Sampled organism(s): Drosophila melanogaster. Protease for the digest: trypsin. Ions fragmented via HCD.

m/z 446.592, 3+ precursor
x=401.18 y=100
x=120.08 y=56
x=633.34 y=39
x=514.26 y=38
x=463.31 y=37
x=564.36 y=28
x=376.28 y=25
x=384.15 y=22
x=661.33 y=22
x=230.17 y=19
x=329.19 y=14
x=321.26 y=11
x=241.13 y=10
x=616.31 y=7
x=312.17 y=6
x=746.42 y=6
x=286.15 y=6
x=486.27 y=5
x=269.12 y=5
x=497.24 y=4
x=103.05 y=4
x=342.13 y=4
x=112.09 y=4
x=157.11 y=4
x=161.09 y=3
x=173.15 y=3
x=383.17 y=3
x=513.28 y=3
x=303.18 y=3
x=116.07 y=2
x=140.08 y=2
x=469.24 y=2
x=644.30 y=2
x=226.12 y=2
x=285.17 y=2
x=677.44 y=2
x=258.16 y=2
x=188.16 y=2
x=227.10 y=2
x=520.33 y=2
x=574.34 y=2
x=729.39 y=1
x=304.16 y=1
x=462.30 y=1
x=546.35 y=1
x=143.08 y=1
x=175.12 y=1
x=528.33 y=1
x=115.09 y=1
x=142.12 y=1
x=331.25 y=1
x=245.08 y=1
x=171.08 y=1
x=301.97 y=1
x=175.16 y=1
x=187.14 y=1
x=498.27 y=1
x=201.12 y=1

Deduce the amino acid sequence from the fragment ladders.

The precursor sits at m/z 446.592 with charge 3+, so the neutral mass is 1336.754 Da.

y ions in order from the C-terminus, measured from water plus a proton (19.018):
y1 376.28: +357.26 = K(+229.16)
y2 463.31: +87.03 = S
y3 564.36: +101.05 = T
y4 677.44: +113.08 = L/I
From: last y ion; to: whole peptide (MH+); difference: 660.32 = a stretch that the mass alone does not identify

Beginning at a proton (1.007), read the b ions from the N-terminus:
b2 286.15: +285.14 = a gap that fits E + R, or V + W (order open)
b3 401.18: +115.03 = D
b4 514.26: +113.08 = L/I
b5 661.33: +147.07 = F

Reading, N- to C-terminus: {285.14}DLFLTSK(+229.16) (unresolved stretches are given as masses). L stands for leucine or isoleucine, which have the same mass.

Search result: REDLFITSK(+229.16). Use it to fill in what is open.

285.14: RE, 285.144 by calculation
The whole peptide comes to 1336.755 Da, against 1336.754 measured.

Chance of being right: 0.99
Ions assigned: 401.18: b3 | 120.08: imm. F | 633.34: a5 | 514.26: b4 | 463.31: y2 | 564.36: y3 | 376.28: y1 | 384.15: b3-NH3 | 661.33: b5 | 230.17: whole tag | 286.15: b2 | 486.27: a4 | 269.12: b2-NH3 | 497.24: b4-NH3 | 112.09: imm. R-NH3 | 383.17: b3-H2O | 644.30: b5-NH3 | 677.44: y4 | 258.16: a2 | 546.35: y3-H2O | 245.08: internal ED